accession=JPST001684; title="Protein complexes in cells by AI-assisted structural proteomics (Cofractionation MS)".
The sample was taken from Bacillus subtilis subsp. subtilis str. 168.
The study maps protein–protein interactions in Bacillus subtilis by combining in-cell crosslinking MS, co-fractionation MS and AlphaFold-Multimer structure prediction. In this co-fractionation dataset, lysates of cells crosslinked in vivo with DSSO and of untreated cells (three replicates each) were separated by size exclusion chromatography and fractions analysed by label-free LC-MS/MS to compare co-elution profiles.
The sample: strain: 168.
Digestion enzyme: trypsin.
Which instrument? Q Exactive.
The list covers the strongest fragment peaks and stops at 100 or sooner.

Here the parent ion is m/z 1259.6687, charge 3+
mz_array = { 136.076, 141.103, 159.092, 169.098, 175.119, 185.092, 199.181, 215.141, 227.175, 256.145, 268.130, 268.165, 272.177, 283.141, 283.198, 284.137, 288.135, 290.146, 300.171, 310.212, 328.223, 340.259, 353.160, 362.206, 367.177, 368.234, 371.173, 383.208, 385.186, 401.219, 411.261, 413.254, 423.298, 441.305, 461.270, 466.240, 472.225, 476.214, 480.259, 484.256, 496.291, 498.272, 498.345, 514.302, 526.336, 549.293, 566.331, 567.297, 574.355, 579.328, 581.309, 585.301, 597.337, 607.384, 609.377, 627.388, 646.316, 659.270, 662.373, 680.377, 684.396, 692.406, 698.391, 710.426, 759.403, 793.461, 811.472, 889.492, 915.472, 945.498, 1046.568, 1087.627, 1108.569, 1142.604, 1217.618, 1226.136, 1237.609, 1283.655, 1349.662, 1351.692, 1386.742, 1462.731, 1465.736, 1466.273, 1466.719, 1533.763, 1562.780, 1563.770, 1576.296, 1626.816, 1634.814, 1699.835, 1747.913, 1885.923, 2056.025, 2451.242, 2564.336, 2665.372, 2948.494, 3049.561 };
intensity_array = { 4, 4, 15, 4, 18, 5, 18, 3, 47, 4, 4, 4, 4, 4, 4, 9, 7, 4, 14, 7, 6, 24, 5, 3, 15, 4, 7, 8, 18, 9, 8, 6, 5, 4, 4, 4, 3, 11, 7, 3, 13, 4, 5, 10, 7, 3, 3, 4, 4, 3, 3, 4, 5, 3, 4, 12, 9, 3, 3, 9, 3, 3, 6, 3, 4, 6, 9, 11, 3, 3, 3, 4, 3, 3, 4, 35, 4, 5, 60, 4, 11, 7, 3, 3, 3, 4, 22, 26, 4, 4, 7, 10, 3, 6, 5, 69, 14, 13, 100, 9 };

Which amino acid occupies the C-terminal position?
Arginine, symbol R.

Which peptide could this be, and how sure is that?
  IIIWTTTPWTIPANLGISVHPDLEYSVIAVGEDR (very strong)

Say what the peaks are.
2948.494 y27 | 2451.242 y23 | 227.175 b2 | 1226.136 y23^2 | 1563.770 y14 M+1 | 340.259 b3 | 1562.780 y14 | 199.181 a2 | 385.186 int(TPW) | 175.119 y1 | 367.177 int(TPW-H2O) | 159.092 immonium W | 300.171 int(IW) | 2564.336 y24 | 2665.372 y25 | 627.388 b5 | 476.214 y4 | 514.302 int(IIWT) | 1699.835 y15 | 401.219 int(IWT) | 284.137 int(PW) | 811.472 b7-H2O | 3049.561 y28 | 646.316 y6 | 383.208 int(IWT-H2O) | 288.135 int(WT) | 526.336 b4 | 413.254 int(IIW) | 1885.923 y17 | 2056.025 y19 | 498.345 a4 | 272.177 int(IW-CO) | 283.141 int(PAN) | 290.146 y2 | 609.377 b5-H2O | 498.272 int(PWTI) | 141.103 int(PA-CO) | 136.076 immonium Y | 1237.609 y11 | 1217.618 y23-NH3^2 | 759.403 y7 | 169.098 int(PA) | 256.145 int(PW-CO) | 710.426 b6-H2O | 215.141 int(TI) | 945.498 y9 | 566.331 int(PANLGI) | 1466.273 y27-NH3^2 | 1465.736 y13 | 1108.569 y10

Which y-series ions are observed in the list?
y1, y2, y4, y6, y7, y9, y10, y11, y13, y14, y15, y17, y19, y23, y24, y25, y27 and y28.

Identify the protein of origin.
Isoleucine--tRNA ligase (ileS, Q45477), residues 228 to 261.

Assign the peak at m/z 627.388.
mz=627.388; ion=b5; description=the first 5 residues (IIIWT), charge 1+

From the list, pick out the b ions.
b2, b3, b4 and b5.